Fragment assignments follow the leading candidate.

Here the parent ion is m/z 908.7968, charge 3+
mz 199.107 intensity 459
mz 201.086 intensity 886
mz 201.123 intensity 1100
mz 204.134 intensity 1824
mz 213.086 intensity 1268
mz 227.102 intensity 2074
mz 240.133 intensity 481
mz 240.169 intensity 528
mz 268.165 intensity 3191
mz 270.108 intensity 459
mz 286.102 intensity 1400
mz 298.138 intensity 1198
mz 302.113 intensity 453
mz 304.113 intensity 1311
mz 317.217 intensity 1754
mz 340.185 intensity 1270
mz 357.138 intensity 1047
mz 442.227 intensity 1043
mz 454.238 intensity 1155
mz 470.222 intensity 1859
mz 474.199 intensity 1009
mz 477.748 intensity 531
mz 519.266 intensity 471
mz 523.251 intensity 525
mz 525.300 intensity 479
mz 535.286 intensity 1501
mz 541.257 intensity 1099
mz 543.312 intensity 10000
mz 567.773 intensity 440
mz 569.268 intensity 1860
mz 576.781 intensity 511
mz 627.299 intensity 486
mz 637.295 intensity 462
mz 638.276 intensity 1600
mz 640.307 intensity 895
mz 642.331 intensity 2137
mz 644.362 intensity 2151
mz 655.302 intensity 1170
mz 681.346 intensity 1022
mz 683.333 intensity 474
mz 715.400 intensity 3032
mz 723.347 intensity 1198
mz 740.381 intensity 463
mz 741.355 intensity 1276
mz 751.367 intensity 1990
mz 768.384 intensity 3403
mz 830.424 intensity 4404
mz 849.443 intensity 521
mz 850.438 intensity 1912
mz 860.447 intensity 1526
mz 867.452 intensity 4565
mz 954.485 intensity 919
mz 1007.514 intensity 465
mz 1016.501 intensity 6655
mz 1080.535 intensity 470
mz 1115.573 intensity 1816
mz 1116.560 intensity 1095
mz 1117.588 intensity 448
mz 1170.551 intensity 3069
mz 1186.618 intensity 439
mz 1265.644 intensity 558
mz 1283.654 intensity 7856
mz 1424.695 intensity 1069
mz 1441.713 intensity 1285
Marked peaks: 204.13 y2 | 317.22 y3 | 543.31 y5 | 644.36 y6 | 715.40 y7 | 830.42 y8 | 1016.50 y9 | 1115.57 y10 | 1186.62 y11 | 642.33 y12^2+ | 357.14 b4 | 470.22 b5 | 541.26 b6 | 655.30 b7 | 768.38 b8 | 867.45 b9 | 954.49 b10 | 1170.55 b12 | 1283.65 b13 | 1441.71 b15 | 525.30 y5-H2O | 523.25 b6-H2O | 637.30 b7-H2O | 638.28 b7-NH3 | 751.37 b8-NH3 | 849.44 b9-H2O | 850.44 b9-NH3 | 1265.64 b13-H2O | 1424.70 b15-NH3 | 442.23 a5 | 199.11 TP internal | 201.12 LS internal | 213.09 PD internal | 227.10 PE internal | 240.13 APA internal | 268.17 PAV internal | 270.11 PDG internal | 286.10 STD-H2O internal | 302.11 WD internal | 304.11 STD internal | 340.19 PEI internal | 474.20 WDAT internal | 569.27 PAVWD internal | 640.31 PAVWDA internal
Hits:
  SPDGIANLVSTDLSAPAVWDATPEIGK [very strong, 99%]
Mods: none | Error: +1.2 ppm | Intensity explained: 84% | Bond coverage: 19 of 26 | Order taken from the database: S1-G4, T11-D12, S14-A15, P23-E24, G26-K27

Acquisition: Source species: Phaeocystis antarctica. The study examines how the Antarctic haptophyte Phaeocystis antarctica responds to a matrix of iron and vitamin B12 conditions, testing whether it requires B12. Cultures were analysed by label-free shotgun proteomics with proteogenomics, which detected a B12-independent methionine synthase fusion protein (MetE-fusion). Proteins were digested with trypsin. Data were collected on Q Exactive.